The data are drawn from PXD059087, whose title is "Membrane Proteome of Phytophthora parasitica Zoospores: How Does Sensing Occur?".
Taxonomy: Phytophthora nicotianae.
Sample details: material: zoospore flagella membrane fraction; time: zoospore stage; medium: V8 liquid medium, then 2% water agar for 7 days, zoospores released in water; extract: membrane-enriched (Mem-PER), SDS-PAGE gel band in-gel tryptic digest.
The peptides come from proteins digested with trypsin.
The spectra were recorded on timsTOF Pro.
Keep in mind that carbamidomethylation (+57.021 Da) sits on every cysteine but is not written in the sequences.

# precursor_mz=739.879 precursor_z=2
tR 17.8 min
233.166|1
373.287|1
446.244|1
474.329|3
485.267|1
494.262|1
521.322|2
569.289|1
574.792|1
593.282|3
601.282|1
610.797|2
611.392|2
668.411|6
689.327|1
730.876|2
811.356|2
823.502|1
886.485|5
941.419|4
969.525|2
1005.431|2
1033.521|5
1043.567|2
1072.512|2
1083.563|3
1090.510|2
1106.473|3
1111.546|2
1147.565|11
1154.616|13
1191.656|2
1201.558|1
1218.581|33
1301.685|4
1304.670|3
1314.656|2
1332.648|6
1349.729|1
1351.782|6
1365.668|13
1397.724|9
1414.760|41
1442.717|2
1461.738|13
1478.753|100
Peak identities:
373.287: y(3)
474.329: y(4)
611.392: y(5)
668.411: y(6)
886.485: y(8)
1033.521: y(9)
1147.565: y(10)
1218.581: y(11)
1365.668: y(12)
446.244: b(4)
593.282: b(5)
811.356: b(7)
1005.431: b(9)
1106.473: b(10)
1332.648: b(12)
969.525: y(9)-CH4SO
1083.563: y(10)-CH4SO
1201.558: b(11)-H2O
601.282: b(11)-H2O(2+)
1314.656: b(12)-H2O
233.166: a(2)
730.876: parent-H2O(2+)
1478.753: parent
Candidate sequences:
- LFANM[+15.9949]M[+15.9949]AGHTLLK (prob. 0.99)
Mods: oxidation on M5 and oxidation on M6
Elemental formula: C65H107N17O18S2
Monoisotopic mass: 1477.7421 Da
Intensity explained: 64%
Protein: ATP synthase subunit a (atp6, A0A222AK73)
Protein positions: 167-179
Protein's organism: Phytophthora nicotianae
Precursor neutral mass: 1477.743 Da
Order taken from the database: M6-A7